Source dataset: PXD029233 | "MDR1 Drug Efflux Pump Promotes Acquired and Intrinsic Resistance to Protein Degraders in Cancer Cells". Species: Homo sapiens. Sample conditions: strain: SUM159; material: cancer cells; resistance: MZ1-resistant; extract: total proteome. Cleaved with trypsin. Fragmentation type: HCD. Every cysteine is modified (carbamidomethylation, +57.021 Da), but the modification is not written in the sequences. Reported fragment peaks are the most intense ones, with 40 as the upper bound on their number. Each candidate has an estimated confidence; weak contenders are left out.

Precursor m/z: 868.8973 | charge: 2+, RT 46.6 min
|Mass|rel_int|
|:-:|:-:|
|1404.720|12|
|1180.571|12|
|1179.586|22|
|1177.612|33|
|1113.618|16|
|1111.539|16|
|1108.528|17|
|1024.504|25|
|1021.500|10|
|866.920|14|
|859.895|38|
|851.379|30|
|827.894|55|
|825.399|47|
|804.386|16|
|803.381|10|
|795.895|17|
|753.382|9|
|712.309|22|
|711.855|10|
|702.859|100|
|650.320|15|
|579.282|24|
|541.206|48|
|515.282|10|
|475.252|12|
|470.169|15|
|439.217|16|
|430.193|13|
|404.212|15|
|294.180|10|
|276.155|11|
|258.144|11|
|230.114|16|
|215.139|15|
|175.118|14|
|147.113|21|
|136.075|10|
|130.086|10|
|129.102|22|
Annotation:
m/z 541.206: b(5)-NH3
m/z 859.895: precursor-H2O 2+
m/z 1179.586: y(13)
m/z 129.102: y(1)-H2O
m/z 147.113: y(1)
m/z 1108.528: y(12)
m/z 230.114: int AAS
m/z 804.386: y(8)-H2O
m/z 404.212: y(4)
m/z 470.169: b(4)-NH3
m/z 475.252: y(5)
m/z 276.155: y(2)
m/z 258.144: y(2)-H2O
m/z 1021.500: y(11)
m/z 130.086: y(1)-NH3
Suggested sequence: QPM(ox)NAASGAAM(ox)SLAGAEK
Confidence: 90%
Next best: nothing close
Mods: oxidation on M3 and oxidation on M11
Monoisotopic mass: 1735.7869 Da
Precursor error: -4.0 ppm
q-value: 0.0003
Protein match: Amino acid transporter heavy chain SLC3A2 (SLC3A2, P08195)
Neutral mass: 1735.780 Da
Order not fixed by the main ion series: Q1-A5, G8-L13, G15-A16